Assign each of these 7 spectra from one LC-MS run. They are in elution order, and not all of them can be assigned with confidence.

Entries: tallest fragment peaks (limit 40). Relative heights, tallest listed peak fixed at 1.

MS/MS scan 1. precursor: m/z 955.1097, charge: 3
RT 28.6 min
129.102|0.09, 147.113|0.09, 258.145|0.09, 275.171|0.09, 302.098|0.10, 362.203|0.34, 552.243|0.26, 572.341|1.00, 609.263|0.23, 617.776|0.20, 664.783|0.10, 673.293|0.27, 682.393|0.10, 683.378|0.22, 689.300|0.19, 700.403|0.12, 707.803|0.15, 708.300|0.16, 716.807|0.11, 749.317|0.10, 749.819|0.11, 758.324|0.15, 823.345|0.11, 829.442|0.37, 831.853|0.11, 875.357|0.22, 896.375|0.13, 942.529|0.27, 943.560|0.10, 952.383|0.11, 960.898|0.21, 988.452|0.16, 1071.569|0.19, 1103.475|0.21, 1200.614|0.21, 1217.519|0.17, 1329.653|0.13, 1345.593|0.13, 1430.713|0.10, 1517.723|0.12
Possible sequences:
* ADDLHHGEIDNQSTEEEIEQPLSQK selected as M+1	99%
Peak identities:
572.341 y5
829.442 y7
362.203 y3
673.293 b12++
942.529 y8
552.243 b5
609.263 b11++
875.357 b8
683.378 y6-NH3
960.898 b17++
1200.614 y10
1103.475 b10
1071.569 y9
689.300 b6
1217.519 b11
708.300 b13-NH3++
988.452 b9
707.803 b13-H2O++
758.324 b14-H2O++
1329.653 y11
896.375 b16++
1517.723 y13
700.403 y6
823.345 b15-NH3++
716.807 b13++
831.853 b15++
952.383 b17-NH3++
302.098 b3
682.393 y6-H2O
1430.713 y12
664.783 b12-NH3++
258.145 y2-NH3
275.171 y2
147.113 y1
129.102 y1-H2O

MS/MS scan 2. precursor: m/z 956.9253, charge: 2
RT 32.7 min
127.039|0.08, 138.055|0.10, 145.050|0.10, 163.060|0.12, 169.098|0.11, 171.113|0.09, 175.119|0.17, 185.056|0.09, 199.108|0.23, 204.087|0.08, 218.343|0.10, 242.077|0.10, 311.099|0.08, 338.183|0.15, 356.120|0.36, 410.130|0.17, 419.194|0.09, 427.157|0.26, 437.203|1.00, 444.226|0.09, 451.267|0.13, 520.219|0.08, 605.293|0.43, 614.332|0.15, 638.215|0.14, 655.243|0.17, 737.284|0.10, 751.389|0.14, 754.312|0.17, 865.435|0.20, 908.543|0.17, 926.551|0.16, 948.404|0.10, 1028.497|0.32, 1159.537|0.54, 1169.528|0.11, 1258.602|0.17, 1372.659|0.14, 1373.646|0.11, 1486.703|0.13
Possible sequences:
* SN[Ammonia-loss]GNANNVMYNHYIYR	70%
Peak identities:
1159.537 y8
356.120 b4
1028.497 y7
427.157 b5
865.435 y6
1258.602 y9
754.312 b8
410.130 b5-NH3
175.119 y1
655.243 b7
614.332 y4
338.183 y2
638.215 b7-NH3
1372.659 y10
751.389 y5
451.267 y3
1486.703 y11
737.284 b8-NH3
242.077 b3
948.404 precursor-NH3++
185.056 b2

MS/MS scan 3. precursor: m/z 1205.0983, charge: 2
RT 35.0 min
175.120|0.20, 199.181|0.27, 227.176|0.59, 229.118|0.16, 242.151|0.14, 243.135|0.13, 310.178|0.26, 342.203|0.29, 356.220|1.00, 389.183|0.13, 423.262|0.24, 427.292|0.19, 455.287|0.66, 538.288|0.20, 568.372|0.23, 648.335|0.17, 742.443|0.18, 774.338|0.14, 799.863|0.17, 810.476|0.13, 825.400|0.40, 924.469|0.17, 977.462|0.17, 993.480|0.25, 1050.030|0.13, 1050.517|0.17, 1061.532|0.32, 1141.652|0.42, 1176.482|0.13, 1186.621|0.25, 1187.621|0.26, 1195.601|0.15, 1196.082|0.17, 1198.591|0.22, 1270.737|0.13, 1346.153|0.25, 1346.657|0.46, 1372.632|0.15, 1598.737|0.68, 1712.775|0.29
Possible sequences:
* ILEVLQNPEC[Propionamide]HHVSAEDLYK selected as M+1	99%
Peak identities:
356.220 b3
1598.737 y13
455.287 b4
227.176 b2
825.400 y7
1061.532 y9
342.203 int LEV
1712.775 y14
199.181 a2
310.178 y2
993.480 b17++
423.262 y3
568.372 b5
1198.591 y10
538.288 y4
427.292 a4
1196.082 precursor-NH3++
924.469 y8
799.863 y13++
977.462 y16++
229.118 int EV
1195.601 precursor-H2O++
1372.632 y11
774.338 int PEC[Propionamide]HHV
242.151 int LQ
1050.030 b18++
243.135 int LE
810.476 b7

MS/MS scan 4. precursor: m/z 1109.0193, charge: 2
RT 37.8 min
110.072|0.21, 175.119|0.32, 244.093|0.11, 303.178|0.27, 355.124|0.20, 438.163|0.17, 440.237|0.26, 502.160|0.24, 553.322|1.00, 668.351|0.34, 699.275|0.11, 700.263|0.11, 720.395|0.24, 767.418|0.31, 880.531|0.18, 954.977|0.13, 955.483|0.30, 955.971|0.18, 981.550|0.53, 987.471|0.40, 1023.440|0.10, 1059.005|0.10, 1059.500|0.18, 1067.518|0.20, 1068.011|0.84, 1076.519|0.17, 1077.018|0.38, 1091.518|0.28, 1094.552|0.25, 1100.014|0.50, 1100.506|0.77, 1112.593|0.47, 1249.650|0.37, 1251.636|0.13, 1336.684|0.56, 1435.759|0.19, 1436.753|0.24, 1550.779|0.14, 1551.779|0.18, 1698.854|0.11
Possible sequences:
* QDAGM[Oxidation]FDVSHMTIVDLHGAR selected as M+1	99%
Peak identities:
553.322 y5
1100.506 precursor-NH3++ isotope
1336.684 y12
981.550 y9
1100.014 precursor-NH3++
1112.593 y10
1077.018 precursor-CH4SO++ isotope
1249.650 y11
668.351 y6
175.119 y1
767.418 y7
303.178 y3
440.237 y4
1436.753 y13 isotope
502.160 b5-NH3
110.072 Imm-H
355.124 b4-NH3
1435.759 y13
1551.779 y14 isotope
1076.519 precursor-CH4SO++
1550.779 y14
244.093 b2

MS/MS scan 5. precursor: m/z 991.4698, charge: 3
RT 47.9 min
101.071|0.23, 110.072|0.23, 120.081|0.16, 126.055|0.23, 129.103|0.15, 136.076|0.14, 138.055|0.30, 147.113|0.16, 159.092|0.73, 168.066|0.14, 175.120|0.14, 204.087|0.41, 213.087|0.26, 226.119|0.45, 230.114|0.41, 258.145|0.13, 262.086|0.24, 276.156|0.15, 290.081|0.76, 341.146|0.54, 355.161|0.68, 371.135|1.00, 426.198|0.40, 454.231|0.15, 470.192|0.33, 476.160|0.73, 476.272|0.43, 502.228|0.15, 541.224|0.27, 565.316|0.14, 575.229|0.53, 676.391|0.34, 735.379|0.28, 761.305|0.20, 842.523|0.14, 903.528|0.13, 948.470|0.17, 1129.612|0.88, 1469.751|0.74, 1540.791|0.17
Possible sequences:
* DC[Propionamide]WVWTVDPQEAPDQPEQVTVTVEK selected as M+2	90%
* DC[Propionamide]WVWTVDPQ[Deamidated]EAPDQPEQVTVTVEK selected as M+1	5%
A deamidated peptide is hard to tell from a heavier isotope of the unmodified one.
Peak identities under the best match:
1129.612 y10
290.081 b2
1469.751 y13
476.160 b3
159.092 Imm-W
355.161 int PQE
341.146 int DPQ
575.229 b4
226.119 int PQ
476.272 y4
426.198 int PQEA
676.391 y6
470.192 int DPQE
735.379 y13++
213.087 int DP
262.086 a2
101.071 Imm-Q
761.305 b5
1540.791 y14
147.113 y1
454.231 int PEQV
276.156 y2
502.228 int WTVD
129.103 y1-H2O
258.145 y2-H2O

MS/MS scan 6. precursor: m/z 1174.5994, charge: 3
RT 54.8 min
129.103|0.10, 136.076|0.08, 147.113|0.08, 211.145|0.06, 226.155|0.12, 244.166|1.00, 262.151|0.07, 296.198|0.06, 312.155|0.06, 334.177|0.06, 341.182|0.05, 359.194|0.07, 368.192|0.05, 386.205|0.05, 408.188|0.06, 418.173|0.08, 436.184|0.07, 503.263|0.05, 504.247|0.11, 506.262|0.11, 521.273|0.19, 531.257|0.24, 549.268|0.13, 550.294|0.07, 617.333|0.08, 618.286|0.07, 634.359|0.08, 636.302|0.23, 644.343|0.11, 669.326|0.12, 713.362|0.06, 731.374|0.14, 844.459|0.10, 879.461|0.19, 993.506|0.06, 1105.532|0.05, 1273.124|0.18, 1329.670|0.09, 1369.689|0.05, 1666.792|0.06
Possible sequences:
* LGGTGYLSILPVDQGIEHSAAASFAANPLYFDPK selected as M+2	90%
Peak identities:
244.166 y2
531.257 b6-H2O
636.302 int PLYFD
879.461 y7
521.273 a6
1273.124 y24++
731.374 b8-H2O
549.268 b6
669.326 y5
226.155 y2-H2O
506.262 y4
644.343 b7-H2O
844.459 b9-H2O
129.103 y1-H2O
1329.670 y25++
147.113 y1
136.076 Imm-Y
359.194 y3
211.145 int LP
993.506 y8
334.177 int GYL
312.155 int PVD
386.205 b5
341.182 y3-H2O
1369.689 y12
368.192 b5-H2O

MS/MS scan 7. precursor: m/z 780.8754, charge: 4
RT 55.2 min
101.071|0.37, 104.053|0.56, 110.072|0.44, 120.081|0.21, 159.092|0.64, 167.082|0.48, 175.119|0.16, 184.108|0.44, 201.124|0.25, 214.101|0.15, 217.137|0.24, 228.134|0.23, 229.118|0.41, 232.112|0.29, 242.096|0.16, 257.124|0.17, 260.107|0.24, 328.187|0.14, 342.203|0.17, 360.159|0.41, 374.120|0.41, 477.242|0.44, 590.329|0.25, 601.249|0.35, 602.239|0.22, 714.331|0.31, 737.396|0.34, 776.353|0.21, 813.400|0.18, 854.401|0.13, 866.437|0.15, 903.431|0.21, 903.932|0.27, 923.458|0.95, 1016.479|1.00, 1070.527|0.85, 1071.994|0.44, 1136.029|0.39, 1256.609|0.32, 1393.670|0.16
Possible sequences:
* QMMLDLVQQPEHFQHWFGEFISQSR selected as M+2	98%
Peak identities:
1016.479 y16++
923.458 y8
1070.527 y9
159.092 Imm-W
104.053 Imm-M
110.072 Imm-H
1071.994 y17-NH3++
477.242 y4
360.159 int MLD
229.118 int LD
374.120 b3-NH3
1136.029 y18-NH3++
101.071 a1
601.249 b5-H2O
737.396 y6
1256.609 y10
714.331 b6-H2O
232.112 a2
903.932 y14++ isotope
590.329 y5
201.124 int IS
260.107 b2
228.134 int VQ
776.353 int PEHFQH
903.431 y14++
120.081 Imm-F
813.400 b7-H2O
257.124 int QQ
342.203 int LDL
242.096 b2-H2O
1393.670 y11
175.119 y1
866.437 y7
328.187 int DLV
854.401 b14-H2O++

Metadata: Digestion: trypsin. The measurements were made on Q Exactive.